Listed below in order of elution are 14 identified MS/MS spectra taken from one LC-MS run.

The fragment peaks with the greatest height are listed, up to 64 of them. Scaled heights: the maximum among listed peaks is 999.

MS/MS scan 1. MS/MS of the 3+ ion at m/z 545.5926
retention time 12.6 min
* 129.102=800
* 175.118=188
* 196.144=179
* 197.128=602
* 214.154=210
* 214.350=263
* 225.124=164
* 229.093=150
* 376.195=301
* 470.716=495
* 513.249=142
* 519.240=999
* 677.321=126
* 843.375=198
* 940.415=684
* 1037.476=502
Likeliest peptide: QLNNQPPSENHSNR (prob. 90%)
Mods: none; Formula: C65H103N25O25; Error: +0.2 ppm; Bonds covered: 6 of 13; Organism: Dreissena polymorpha; Order not shown by the fragments: Q1-Q5, S8-N10, S12-N13
Peak labels: y1+ = 175.118, a2+ = 214.154, b2-NH3+ = 225.124, int NN = 229.093, y3+ = 376.195, y8++ = 470.716, y4+ = 513.249, y9++ = 519.240, y7+ = 843.375, y8+ = 940.415, y9+ = 1037.476

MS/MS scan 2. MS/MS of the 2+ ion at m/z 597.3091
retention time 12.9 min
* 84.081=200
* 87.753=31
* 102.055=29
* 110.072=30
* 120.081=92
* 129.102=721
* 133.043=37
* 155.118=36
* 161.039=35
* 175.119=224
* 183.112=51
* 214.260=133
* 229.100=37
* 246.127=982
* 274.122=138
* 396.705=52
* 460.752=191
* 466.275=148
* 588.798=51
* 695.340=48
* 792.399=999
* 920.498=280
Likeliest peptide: C[Carbamidomethyl]IKPNDYKR (prob. 99%)
Mods: carbamidomethylation on C1; Formula: C51H84N16O15S; Error: +1.1 ppm; Bonds covered: 5 of 8; Organism: Dreissena polymorpha; Order not shown by the fragments: C1-I2, N5-D6, Y7-K8
Peak labels: immonium K-NH3 = 84.081, a1+ = 133.043, y1+ = 175.119, a2+ = 246.127, b2+ = 274.122, y6++ = 396.705, y7++ = 460.752, y3+ = 466.275, precursor-NH3++ = 588.798, y5+ = 695.340, y6+ = 792.399, y7+ = 920.498

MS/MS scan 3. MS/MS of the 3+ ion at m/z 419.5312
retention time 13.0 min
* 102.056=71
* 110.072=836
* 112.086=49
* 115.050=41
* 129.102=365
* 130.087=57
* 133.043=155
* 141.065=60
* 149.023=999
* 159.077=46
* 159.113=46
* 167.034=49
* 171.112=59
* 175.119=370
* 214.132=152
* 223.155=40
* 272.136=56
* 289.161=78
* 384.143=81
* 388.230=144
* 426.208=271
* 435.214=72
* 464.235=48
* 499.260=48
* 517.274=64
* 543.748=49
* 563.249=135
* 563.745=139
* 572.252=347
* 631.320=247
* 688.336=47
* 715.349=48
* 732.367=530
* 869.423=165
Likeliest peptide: LGGC[Carbamidomethyl]HTNEVNR (prob. 99%)
Mods: carbamidomethylation on C4; Formula: C49H81N19O18S; Error: -0.8 ppm; Bonds covered: 9 of 10; Organism: Dreissena polymorpha; Order not shown by the fragments: G3-C4
Peak labels: immonium E = 102.056, immonium H = 110.072, immonium R-NH3 = 112.086, int GG = 115.050, immonium C(cam) = 133.043, b2+ = 171.112, y1+ = 175.119, y2-NH3+ = 272.136, y2+ = 289.161, y3+ = 388.230, y7-H2O++ = 426.208, y7++ = 435.214, y4-H2O+ = 499.260, y4+ = 517.274, y9++ = 543.748, y10-H2O++ = 563.249, y10-NH3++ = 563.745, y10++ = 572.252, y5+ = 631.320, y6-NH3+ = 715.349, y6+ = 732.367, y7+ = 869.423

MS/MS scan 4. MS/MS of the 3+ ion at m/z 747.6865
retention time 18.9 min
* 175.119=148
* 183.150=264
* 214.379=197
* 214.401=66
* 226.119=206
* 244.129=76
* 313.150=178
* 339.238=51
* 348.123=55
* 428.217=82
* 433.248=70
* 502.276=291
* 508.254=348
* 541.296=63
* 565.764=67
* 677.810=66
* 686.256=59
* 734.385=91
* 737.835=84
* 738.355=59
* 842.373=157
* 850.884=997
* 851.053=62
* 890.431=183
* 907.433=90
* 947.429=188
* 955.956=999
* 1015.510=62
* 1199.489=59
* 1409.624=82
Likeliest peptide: SDKPIPENTEDNRQDVNNR (prob. 90%)
Mods: none; Formula: C89H145N31O37; Error: -1.8 ppm; Bonds covered: 8 of 18; Organism: Dreissena polymorpha; Order not shown by the fragments: S1-K3, P6-E7, N8-E10, N12-D15, V16-N18
Peak labels: y1+ = 175.119, int DK = 244.129, b3-H2O+ = 313.150, int KPI = 339.238, b4+ = 428.217, y4+ = 502.276, y8++ = 508.254, b5+ = 541.296, y9++ = 565.764, y12++ = 737.835, y14-NH3++ = 842.373, y14++ = 850.884, y15++ = 907.433, y16-NH3++ = 947.429, y16++ = 955.956, y8+ = 1015.510

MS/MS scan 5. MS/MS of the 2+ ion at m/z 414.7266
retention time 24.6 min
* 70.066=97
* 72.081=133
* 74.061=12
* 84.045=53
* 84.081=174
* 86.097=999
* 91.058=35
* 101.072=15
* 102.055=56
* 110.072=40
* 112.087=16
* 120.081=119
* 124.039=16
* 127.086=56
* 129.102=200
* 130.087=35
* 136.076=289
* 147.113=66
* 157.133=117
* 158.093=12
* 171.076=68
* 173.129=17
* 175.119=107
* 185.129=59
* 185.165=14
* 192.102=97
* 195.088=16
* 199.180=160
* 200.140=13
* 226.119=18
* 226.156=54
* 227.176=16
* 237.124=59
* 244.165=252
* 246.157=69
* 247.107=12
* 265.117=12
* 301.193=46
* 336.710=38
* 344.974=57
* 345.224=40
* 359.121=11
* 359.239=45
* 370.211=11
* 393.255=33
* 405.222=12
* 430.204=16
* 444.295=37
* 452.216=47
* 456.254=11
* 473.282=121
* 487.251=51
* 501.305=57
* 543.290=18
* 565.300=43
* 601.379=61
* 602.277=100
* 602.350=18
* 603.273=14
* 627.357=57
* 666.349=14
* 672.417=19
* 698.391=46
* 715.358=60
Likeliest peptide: LLDNEPK (prob. 99%)
Mods: none; Formula: C36H61N9O13; Error: -0.3 ppm; Bonds covered: 5 of 6; Organism: Dreissena polymorpha; Order not shown by the fragments: N4-E5
Peak labels: immonium P = 70.066, immonium E-H2O = 84.045, immonium K-NH3 = 84.081, immonium L/I = 86.097, immonium E = 102.055, y1-H2O+ = 129.102, y1-NH3+ = 130.087, y1+ = 147.113, a2+ = 199.180, y2-H2O+ = 226.156, b2+ = 227.176, y2+ = 244.165, int DNE = 359.121, y4+ = 487.251, y5+ = 602.277, y6+ = 715.358

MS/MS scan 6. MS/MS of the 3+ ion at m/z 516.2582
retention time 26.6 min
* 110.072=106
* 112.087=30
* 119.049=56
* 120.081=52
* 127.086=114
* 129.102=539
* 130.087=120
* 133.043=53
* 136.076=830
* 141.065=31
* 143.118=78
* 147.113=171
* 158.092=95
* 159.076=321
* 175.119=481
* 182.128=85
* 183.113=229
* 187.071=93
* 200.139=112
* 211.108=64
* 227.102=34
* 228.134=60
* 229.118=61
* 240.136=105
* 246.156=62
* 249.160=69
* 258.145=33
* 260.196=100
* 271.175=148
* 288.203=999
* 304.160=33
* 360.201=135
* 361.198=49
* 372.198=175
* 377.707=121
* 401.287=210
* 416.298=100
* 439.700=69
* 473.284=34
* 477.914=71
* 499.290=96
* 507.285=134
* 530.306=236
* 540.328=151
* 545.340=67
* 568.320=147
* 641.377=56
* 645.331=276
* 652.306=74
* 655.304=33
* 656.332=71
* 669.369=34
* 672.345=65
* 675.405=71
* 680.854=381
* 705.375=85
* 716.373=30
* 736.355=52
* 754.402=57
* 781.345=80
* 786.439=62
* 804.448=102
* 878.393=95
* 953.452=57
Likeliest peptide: DAGIREAEC[Carbamidomethyl]EKLR (prob. 99%)
Mods: carbamidomethylation on C9; Formula: C62H107N21O23S; Error: -2.7 ppm; Bonds covered: 7 of 12; Organism: Dreissena polymorpha; Order not shown by the fragments: G3-E8
Peak labels: immonium R-NH3 = 112.087, immonium C(cam) = 133.043, y1-NH3+ = 158.092, a2+ = 159.076, y1+ = 175.119, b2+ = 187.071, y3-NH3++ = 200.139, y2-NH3+ = 271.175, y2+ = 288.203, y3+ = 416.298, y12+++ = 477.914, y4+ = 545.340, y11-NH3++ = 672.345, y11++ = 680.854, y5+ = 705.375, y12++ = 716.373

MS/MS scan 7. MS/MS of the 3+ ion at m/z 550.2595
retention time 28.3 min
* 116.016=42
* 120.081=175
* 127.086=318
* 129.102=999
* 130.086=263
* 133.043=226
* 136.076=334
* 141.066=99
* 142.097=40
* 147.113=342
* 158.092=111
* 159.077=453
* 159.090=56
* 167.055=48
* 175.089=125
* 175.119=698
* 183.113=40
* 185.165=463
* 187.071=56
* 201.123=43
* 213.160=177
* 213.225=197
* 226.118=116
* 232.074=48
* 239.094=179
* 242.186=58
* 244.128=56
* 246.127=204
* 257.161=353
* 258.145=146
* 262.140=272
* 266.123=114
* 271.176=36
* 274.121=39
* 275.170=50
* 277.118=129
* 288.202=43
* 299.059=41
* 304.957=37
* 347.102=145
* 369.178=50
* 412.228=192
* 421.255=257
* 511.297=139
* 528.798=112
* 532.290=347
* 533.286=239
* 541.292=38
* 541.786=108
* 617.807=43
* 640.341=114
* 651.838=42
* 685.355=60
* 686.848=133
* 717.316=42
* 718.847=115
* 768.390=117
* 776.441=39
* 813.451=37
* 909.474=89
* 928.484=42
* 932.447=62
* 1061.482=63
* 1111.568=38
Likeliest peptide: DAC[Carbamidomethyl]LKEYEEVHQK (prob. 99%)
Mods: carbamidomethylation on C3; Formula: C70H109N19O25S; Error: +0.2 ppm; Bonds covered: 9 of 12; Organism: Dreissena polymorpha; Order not shown by the fragments: D1-A2, L4-K5, Y7-E8
Peak labels: y1-H2O+ = 129.102, y1-NH3+ = 130.086, immonium C(cam) = 133.043, immonium Y = 136.076, y1+ = 147.113, a2+ = 159.077, b2+ = 187.071, y2-H2O+ = 257.161, y2-NH3+ = 258.145, y2+ = 275.170, b3+ = 347.102, y3+ = 412.228, y4+ = 511.297, y5+ = 640.341, y10++ = 651.838, b6+ = 717.316, y7+ = 932.447, y8+ = 1061.482

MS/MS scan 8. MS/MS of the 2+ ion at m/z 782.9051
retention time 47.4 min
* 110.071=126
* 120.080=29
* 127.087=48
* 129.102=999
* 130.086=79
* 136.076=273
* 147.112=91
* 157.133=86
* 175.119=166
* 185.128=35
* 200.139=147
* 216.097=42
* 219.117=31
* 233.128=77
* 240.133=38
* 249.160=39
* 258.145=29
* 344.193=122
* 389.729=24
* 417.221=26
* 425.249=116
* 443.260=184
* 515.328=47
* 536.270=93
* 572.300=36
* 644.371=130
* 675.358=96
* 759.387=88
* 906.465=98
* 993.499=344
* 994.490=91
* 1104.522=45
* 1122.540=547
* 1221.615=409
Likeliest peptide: SGAKVESFDENLIR (prob. 99%)
Mods: none; Formula: C67H109N19O24; Error: +4.1 ppm; Bonds covered: 8 of 13; Organism: Dreissena polymorpha; Order not shown by the fragments: S1-A3, F8-D9, N11-I13
Peak labels: immonium F = 120.080, y1+ = 175.119, int AK = 200.139, b3+ = 216.097, b4+ = 344.193, b5-H2O+ = 425.249, b5+ = 443.260, y4+ = 515.328, b6+ = 572.300, y5+ = 644.371, y11++ = 675.358, y7+ = 906.465, y8+ = 993.499, y9-H2O+ = 1104.522, y9+ = 1122.540, y10+ = 1221.615

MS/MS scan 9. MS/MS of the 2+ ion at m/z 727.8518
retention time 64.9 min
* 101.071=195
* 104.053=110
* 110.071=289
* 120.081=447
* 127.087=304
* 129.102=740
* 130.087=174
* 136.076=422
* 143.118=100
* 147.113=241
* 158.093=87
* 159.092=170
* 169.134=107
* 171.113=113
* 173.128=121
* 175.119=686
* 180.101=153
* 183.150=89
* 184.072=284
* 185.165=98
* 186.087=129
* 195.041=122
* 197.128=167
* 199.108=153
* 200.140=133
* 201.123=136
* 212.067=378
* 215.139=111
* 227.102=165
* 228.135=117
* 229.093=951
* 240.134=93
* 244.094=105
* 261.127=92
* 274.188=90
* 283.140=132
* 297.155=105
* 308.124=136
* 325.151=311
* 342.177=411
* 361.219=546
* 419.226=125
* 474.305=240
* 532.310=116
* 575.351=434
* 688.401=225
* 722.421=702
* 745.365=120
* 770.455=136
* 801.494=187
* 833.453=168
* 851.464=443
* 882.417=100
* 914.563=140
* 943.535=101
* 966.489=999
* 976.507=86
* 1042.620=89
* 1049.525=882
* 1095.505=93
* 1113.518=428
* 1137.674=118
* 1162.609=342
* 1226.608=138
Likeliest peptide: NNLM[Oxidation]DEFTISVR (prob. 99%)
Mods: oxidation on M4; Formula: C61H99N17O22S; Error: +1.3 ppm; Bonds covered: 10 of 11; Order not shown by the fragments: none
Peak labels: immonium M = 104.053, immonium F = 120.081, y1-NH3+ = 158.093, int IS-CO = 173.128, y1+ = 175.119, int TI-H2O = 197.128, int NL-CO = 200.140, int IS = 201.123, b2-NH3+ = 212.067, int TI = 215.139, int NL = 228.135, b2+ = 229.093, int LM[Oxidation] = 261.127, y2+ = 274.188, b3-NH3+ = 325.151, b3+ = 342.177, y3+ = 361.219, y4+ = 474.305, y5+ = 575.351, y6+ = 722.421, y7-H2O+ = 833.453, y7+ = 851.464, y8+ = 966.489, y9-CH4SO+ = 1049.525, y9-H2O+ = 1095.505, y9+ = 1113.518, y10-CH4SO+ = 1162.609, y10+ = 1226.608

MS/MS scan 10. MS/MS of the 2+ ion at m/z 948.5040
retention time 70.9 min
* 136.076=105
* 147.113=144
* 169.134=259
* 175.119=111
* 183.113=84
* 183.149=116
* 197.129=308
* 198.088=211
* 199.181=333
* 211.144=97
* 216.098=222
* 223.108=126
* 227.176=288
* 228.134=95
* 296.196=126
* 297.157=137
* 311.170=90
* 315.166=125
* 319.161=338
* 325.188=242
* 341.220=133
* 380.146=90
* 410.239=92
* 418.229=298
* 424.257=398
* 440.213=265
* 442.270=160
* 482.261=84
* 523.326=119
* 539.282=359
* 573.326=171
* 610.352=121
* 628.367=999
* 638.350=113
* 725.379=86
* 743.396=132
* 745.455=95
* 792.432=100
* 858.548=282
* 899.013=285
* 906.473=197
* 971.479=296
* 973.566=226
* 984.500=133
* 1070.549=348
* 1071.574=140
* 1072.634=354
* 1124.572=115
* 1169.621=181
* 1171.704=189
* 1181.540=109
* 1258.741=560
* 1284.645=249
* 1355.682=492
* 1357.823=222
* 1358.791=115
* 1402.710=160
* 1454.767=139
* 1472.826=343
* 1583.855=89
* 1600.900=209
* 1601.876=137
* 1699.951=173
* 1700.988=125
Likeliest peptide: LINTVADVVNNDPIVGDK (prob. 99%)
Mods: none; Formula: C82H138N22O29; Error: -3.5 ppm; Bonds covered: 13 of 17; Order not shown by the fragments: P13-I14, G16-D17
Peak labels: y1+ = 147.113, a2+ = 199.181, b2+ = 227.176, int NTV-H2O = 297.157, int NTV = 315.166, y3+ = 319.161, b3+ = 341.220, y4+ = 418.229, b4-H2O+ = 424.257, int NDPI = 440.213, b4+ = 442.270, int PIVGD = 482.261, b5-H2O+ = 523.326, y6-H2O+ = 610.352, y6+ = 628.367, y7-H2O+ = 725.379, y7+ = 743.396, y9+ = 971.479, y10+ = 1070.549, y11+ = 1169.621, y12+ = 1284.645, y13+ = 1355.682
Probable co-eluting peptide: VPVQDVSVVDLTVRLEK [z=2] - b2+ = 197.129, b3+ = 296.196, b5+ = 539.282, b6+ = 638.350, y6+ = 745.455, y8+ = 973.566, y9+ = 1072.634, y10+ = 1171.704, y11+ = 1258.741, y13+ = 1472.826, y14+ = 1600.900, y15+ = 1699.951

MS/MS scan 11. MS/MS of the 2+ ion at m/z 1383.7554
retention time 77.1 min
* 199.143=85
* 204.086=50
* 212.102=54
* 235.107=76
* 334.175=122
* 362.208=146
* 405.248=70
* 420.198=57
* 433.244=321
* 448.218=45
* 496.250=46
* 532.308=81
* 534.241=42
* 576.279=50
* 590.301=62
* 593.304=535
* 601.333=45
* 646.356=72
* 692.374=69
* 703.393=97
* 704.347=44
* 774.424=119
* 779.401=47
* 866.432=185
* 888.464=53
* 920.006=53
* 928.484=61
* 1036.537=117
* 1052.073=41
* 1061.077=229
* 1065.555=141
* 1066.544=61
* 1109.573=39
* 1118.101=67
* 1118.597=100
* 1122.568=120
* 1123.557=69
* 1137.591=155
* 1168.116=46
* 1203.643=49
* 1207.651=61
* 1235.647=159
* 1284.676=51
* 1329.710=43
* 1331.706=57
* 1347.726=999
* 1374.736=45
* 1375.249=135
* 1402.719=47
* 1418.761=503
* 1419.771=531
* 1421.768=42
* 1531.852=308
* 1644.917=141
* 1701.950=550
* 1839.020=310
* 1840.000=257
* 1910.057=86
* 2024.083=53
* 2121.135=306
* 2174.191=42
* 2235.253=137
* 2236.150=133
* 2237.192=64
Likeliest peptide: VVYAVNPNAHGLLAPITGISSVPSFSR (prob. 99%)
Mods: none; Formula: C126H200N34O36; Error: +3.5 ppm; Bonds covered: 20 of 26; Organism: Dreissena polymorpha; Order not shown by the fragments: P15-I16, G18-I19, S24-R27
Peak labels: b2+ = 199.143, int NP = 212.102, int YA = 235.107, int VYA = 334.175, b3+ = 362.208, a4+ = 405.248, int PNAH = 420.198, b4+ = 433.244, int YAVN = 448.218, y4+ = 496.250, b5+ = 532.308, y5-NH3+ = 576.279, int PNAHGL = 590.301, y5+ = 593.304, b6+ = 646.356, y6+ = 692.374, y7+ = 779.401, y8+ = 866.432, y18++ = 920.006, b9+ = 928.484, y10+ = 1036.537, y21-H2O++ = 1052.073, y21++ = 1061.077, b10+ = 1065.555, y22-NH3++ = 1109.573, y22++ = 1118.101, y22++ iso1 = 1118.597, b11+ = 1122.568, y11+ = 1137.591, a12+ = 1207.651, b12+ = 1235.647, y25++ = 1284.676, y13-H2O+ = 1329.710, b13-NH3+ = 1331.706, y13+ = 1347.726, precursor-H2O++ = 1374.736, precursor-NH3++ = 1375.249, y14+ = 1418.761, b14+ = 1419.771, y15+ = 1531.852, y16+ = 1644.917, y17+ = 1701.950, y18+ = 1839.020, y19+ = 1910.057, y20+ = 2024.083, y21+ = 2121.135, b22+ = 2174.191

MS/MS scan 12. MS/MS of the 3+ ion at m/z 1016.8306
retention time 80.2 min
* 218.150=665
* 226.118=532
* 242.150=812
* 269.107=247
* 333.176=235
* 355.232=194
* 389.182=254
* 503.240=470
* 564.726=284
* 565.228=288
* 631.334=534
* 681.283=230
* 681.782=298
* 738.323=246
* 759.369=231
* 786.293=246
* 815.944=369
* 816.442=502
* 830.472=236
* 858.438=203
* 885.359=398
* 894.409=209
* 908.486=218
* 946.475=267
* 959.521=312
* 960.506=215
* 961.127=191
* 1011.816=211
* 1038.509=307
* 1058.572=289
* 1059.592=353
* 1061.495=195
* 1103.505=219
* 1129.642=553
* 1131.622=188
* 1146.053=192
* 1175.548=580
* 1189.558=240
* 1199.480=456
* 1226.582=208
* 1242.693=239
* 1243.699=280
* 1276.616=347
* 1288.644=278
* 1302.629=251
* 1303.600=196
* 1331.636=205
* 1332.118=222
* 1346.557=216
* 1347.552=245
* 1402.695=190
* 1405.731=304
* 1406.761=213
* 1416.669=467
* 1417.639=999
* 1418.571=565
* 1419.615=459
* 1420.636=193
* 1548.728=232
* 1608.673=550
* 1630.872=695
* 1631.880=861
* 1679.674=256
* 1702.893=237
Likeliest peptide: VMDDGKLVSDELVVEMINDSLDKPAC[Carbamidomethyl]R (prob. 90%)
Mods: carbamidomethylation on C26; Formula: C127H214N34O46S3; Error: +2.8 ppm; Bonds covered: 11 of 26; Order not shown by the fragments: V1-L7, S9-E11, E15-M16, S20-D22, P24-R27
Peak labels: y4+ = 503.240, y5+ = 631.334, b7+ = 759.369, b8+ = 858.438, y8+ = 946.475, y9+ = 1061.495, y10+ = 1175.548, b11+ = 1189.558, y11+ = 1288.644, b12+ = 1302.629, y13+ = 1548.728

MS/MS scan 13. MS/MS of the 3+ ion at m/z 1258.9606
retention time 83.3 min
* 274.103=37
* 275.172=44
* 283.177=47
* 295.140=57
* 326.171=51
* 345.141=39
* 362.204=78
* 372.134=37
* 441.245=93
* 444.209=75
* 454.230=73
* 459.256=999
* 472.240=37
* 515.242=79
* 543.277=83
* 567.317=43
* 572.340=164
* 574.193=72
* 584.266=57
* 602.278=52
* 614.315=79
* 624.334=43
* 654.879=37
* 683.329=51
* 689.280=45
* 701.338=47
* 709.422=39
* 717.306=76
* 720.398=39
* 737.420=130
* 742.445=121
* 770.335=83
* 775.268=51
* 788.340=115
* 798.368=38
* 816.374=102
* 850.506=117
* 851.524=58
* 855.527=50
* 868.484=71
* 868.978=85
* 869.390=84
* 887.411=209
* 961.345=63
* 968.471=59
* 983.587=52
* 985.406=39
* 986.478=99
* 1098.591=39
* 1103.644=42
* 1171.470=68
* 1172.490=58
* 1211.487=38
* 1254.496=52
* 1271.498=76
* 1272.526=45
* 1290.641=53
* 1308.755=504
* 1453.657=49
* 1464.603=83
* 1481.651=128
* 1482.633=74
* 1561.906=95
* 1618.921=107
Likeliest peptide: VVADSAASDAVPLPNC[Carbamidomethyl]SDSNWGPGVPLDQLGLIPSQK (prob. 90%)
Mods: carbamidomethylation on C16; Formula: C164H260N44O56S; Error: +0.8 ppm; Bonds covered: 16 of 36; Organism: Dreissena polymorpha; Order not shown by the fragments: V1-S5, S8-D9, P12-W21, P23-V25, P26-D28, G31-L32, Q36-K37
Peak labels: int ADS = 274.103, y2+ = 275.172, int PLD = 326.171, int ADSA = 345.141, y3+ = 362.204, int PNC[Carbamidomethyl] = 372.134, y4-H2O+ = 441.245, b5-H2O+ = 454.230, y4+ = 459.256, b5+ = 472.240, b6+ = 543.277, int PLDQL = 567.317, y5+ = 572.340, int PNC[Carbamidomethyl]SD = 574.193, b7+ = 614.315, int PLDQLG = 624.334, y12++ = 654.879, y7+ = 742.445, b9-H2O+ = 798.368, b9+ = 816.374, y8+ = 855.527, b10+ = 887.411, b11-H2O+ = 968.471, y9+ = 983.587, b11+ = 986.478, y12+ = 1308.755, y15+ = 1561.906, y16+ = 1618.921

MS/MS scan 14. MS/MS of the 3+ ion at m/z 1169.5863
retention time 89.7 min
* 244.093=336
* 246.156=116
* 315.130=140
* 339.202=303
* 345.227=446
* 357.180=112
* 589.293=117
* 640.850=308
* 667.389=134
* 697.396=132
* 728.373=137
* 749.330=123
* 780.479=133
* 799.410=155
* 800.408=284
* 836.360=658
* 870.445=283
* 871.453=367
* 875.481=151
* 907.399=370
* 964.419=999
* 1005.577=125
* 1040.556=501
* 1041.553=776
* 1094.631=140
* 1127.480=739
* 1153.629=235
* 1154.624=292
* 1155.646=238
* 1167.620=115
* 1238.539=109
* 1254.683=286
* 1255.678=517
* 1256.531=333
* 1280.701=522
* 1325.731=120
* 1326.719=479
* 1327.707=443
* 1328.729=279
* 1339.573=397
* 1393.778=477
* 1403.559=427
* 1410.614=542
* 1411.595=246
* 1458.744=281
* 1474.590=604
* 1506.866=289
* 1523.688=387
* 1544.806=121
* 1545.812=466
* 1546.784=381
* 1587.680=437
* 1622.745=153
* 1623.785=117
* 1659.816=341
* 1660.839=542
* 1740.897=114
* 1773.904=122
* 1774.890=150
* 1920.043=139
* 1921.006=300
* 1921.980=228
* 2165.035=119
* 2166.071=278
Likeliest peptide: ILGVHFIGSVAGELINEAVLAM[Oxidation]EYGASC[Carbamidomethyl]EDVAR (prob. 99%)
Mods: oxidation on M22 and carbamidomethylation on C28; Formula: C153H244N40O50S2; Error: +4.3 ppm; Bonds covered: 19 of 32; Organism: Dreissena polymorpha; Order not shown by the fragments: I1-F6, G8-A11, G12-E13, N16-E17, A18-V19, E29-D30, A32-R33
Peak labels: int NE = 244.093, y2+ = 246.156, int NEA = 315.130, y3+ = 345.227, int INE = 357.180, y5+ = 589.293, b13++ = 640.850, b6+ = 667.389, b14++ = 697.396, y6+ = 749.330, b7+ = 780.479, y7+ = 836.360, b17++ = 875.481, y8+ = 907.399, y9+ = 964.419, b10-H2O+ = 1005.577, b11+ = 1094.631, y10+ = 1127.480, y11+ = 1256.531, b13+ = 1280.701, b14+ = 1393.778, y12+ = 1403.559, y13+ = 1474.590, b15+ = 1506.866, y14-CH4SO+ = 1523.688, y14+ = 1587.680, y15-CH4SO+ = 1622.745, b19+ = 1920.043

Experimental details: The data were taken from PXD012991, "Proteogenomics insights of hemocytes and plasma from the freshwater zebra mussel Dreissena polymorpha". The sample is from Dreissena polymorpha. Proteins run briefly into SDS-PAGE, excised as a single band, trypsin digested; peptides analysed by LC-MS/MS on a Q Exactive HF. Enzyme: trypsin.